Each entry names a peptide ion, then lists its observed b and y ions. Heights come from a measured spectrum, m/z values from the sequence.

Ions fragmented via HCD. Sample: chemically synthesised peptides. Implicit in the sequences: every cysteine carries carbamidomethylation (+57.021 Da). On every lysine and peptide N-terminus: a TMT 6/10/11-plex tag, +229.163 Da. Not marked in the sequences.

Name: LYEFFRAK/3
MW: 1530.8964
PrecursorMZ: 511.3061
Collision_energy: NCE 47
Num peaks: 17
302.211 3 y3^2+
343.254 83 b1
375.745 3 y4^2+
376.276 60 y1
447.313 80 y2
449.279 11 y5^2+
506.318 70 b2
513.800 2 y6^2+
543.303 3 b6^2+
595.332 7 y7^2+
603.414 2 y3
635.360 100 b3
782.429 19 b4
897.551 2 y5
929.497 5 b5
1026.593 3 y6
1189.657 2 y7

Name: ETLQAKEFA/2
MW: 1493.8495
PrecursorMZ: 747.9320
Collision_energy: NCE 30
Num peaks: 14
359.213 59 b1
460.260 34 b2
565.353 42 b6^2+
573.345 29 b3
629.874 100 b7^2+
701.403 35 b4
703.408 69 b8^2+
723.424 22 y4
772.440 21 b5
794.461 35 y5
922.520 19 y6
1035.604 12 y7
1129.698 2 b6
1136.651 19 y8

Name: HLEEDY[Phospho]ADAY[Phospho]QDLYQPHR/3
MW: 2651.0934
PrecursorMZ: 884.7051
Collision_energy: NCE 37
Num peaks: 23
175.119 34 y1
367.229 26 b1
369.703 7 b4^2+
409.231 100 y3
427.216 40 b5^2+
480.313 16 b2
537.289 29 y4
548.731 47 b6^2+
584.250 15 b7^2+
609.356 21 b3
641.763 72 b8^2+
677.282 14 b9^2+
700.353 26 y5
738.398 19 b4
813.437 29 y6
853.425 42 b5
920.339 10 b12^2+
928.464 27 y7
1056.522 15 y8
1096.455 14 b6
1167.492 15 b7
1282.519 26 b8
1353.556 12 b9

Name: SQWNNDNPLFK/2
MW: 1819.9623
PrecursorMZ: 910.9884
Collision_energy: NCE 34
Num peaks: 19
317.202 34 b1
376.276 100 y1
445.261 55 b2
523.344 61 y2
631.340 28 b3
636.428 9 y3
733.481 92 y4
745.383 19 b4
847.524 77 y5
859.426 20 b5
962.551 14 y6
974.453 92 b6
1076.594 14 y7
1088.496 60 b7
1185.549 5 b8
1190.637 18 y8
1298.633 19 b9
1376.716 13 y9
1445.701 12 b10

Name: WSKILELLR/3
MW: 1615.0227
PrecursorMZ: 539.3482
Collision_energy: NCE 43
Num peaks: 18
175.119 95 y1
288.203 6 y2
401.287 27 y3
416.250 13 b1
430.773 32 b3^2+
487.315 37 b4^2+
503.282 4 b2
530.330 8 y4
543.857 38 b5^2+
557.381 5 y7^2+
600.898 20 y8^2+
608.379 100 b6^2+
643.414 10 y5
664.921 20 b7^2+
721.463 9 b8^2+
756.498 6 y6
1200.788 1 y8
1215.750 1 b6

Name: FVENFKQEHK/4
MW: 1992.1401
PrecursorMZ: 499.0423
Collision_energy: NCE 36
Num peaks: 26
257.171 52 y2^2+
321.692 4 y3^2+
376.276 100 y1
376.569 4 y5^3+
377.239 29 b1
385.722 3 y4^2+
425.592 6 y6^3+
463.607 5 y7^3+
476.307 62 b2
506.621 2 y8^3+
513.335 91 y2
539.644 5 y9^3+
539.964 8 b9^3+
564.351 30 y5^2+
605.350 58 b3
612.363 92 b6^2+
637.885 10 y6^2+
642.377 28 y3
676.392 34 b7^2+
694.906 10 y7^2+
719.393 80 b4
740.914 37 b8^2+
759.427 7 y8^2+
770.436 18 y4
808.962 5 y9^2+
866.461 8 b5

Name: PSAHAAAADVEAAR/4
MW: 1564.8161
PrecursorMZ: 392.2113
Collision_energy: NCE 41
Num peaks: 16
159.100 3 y3^2+
175.119 75 y1
246.156 31 y2
311.679 61 b4^2+
317.193 75 y3
347.198 100 b5^2+
382.716 90 b6^2+
414.255 6 b2
418.235 52 b7^2+
446.236 60 y4
453.753 9 b8^2+
485.292 13 b3
511.267 14 b9^2+
545.304 4 y5
622.351 14 b4
693.388 3 b5

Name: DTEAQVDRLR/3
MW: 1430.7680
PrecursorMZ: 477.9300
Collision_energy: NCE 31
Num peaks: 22
175.119 43 y1
222.656 100 y3^2+
280.169 3 y4^2+
288.203 10 y2
329.703 5 y5^2+
345.197 15 b1
393.733 5 y6^2+
429.251 77 y7^2+
444.304 8 y3
446.245 21 b2
493.773 4 y8^2+
544.296 44 y9^2+
559.331 5 y4
572.793 39 b8^2+
575.287 86 b3
629.335 22 b9^2+
646.325 40 b4
658.399 5 y5
774.383 26 b5
786.458 1 y6
873.452 2 b6
988.478 29 b7

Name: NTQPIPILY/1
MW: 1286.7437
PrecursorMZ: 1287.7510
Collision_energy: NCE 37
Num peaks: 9
295.165 4 y2
344.213 17 b1
445.261 30 b2
505.302 4 y4
573.319 100 b3
670.372 25 b4
783.456 23 b5
880.509 2 b6
993.593 2 b7

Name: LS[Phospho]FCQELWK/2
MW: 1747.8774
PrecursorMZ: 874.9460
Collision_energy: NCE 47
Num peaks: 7
343.254 82 b1
376.276 100 y1
562.355 69 y2
675.439 27 y3
804.482 11 y4
932.540 3 y5
1092.571 3 y6

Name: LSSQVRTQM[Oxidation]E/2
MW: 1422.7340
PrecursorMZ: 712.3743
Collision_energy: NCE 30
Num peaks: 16
295.096 40 y2
343.254 100 b1
423.154 7 y3
430.286 31 b2
450.777 38 b6^2+
501.301 17 b7^2+
517.318 13 b3
524.202 10 y4
565.330 29 b8^2+
638.848 58 b9^2+
645.377 45 b4
744.445 34 b5
779.372 10 y6
900.546 9 b6
994.462 14 y8
1081.494 45 y9